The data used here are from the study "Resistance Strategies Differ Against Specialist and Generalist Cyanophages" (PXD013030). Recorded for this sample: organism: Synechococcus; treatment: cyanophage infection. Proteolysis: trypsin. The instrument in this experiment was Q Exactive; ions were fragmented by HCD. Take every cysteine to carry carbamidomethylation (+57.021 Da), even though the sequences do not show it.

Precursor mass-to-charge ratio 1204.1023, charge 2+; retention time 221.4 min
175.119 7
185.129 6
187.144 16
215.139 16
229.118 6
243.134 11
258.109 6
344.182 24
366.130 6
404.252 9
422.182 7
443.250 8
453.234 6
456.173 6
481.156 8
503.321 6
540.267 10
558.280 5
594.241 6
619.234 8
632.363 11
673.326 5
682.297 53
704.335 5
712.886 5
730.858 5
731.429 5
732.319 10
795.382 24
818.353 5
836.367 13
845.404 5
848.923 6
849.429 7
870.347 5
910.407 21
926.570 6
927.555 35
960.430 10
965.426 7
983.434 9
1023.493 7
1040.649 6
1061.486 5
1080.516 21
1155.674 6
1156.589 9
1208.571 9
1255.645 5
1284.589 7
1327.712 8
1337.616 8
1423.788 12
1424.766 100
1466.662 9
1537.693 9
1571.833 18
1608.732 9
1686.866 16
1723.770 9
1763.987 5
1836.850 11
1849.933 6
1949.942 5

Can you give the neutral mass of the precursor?
2406.190 Da, obtained as 2 × (m/z − 1.00728).

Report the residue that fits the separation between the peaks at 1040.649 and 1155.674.
The gap is 115.025, which matches aspartate (D), residue mass 115.027.

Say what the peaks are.
y4 404.252 | y5 +V 503.321 | y6 +Q[Deamidated] 632.363 | y7 +V 731.429 | y9 +PV 927.555 | y10 +I 1040.649 | y11 +D 1155.674 | y13 +GD 1327.712 | y14 +P 1424.766 | y14(2+) 712.886 | y15 +F 1571.833 | y16 +D 1686.866 | y17 +Y 1849.933 | b2 +EL 243.134 | b5 +LDS 558.280 | b7 +YD 836.367 | b8 +F 983.434 | b4-H2O 453.234 | b5-H2O 540.267 | b7-H2O 818.353 | b8-H2O 965.426 | a2 215.139 | int(LD) 229.118 | int(DSY) 366.130 | int(DSYD) 481.156

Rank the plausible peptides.
1) ELLDSYDFPGDDIPVVQ[Deamidated]VSGLK | very high, 99%

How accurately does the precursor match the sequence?
Error in ppm: +2.4 (calculated m/z 1204.0994).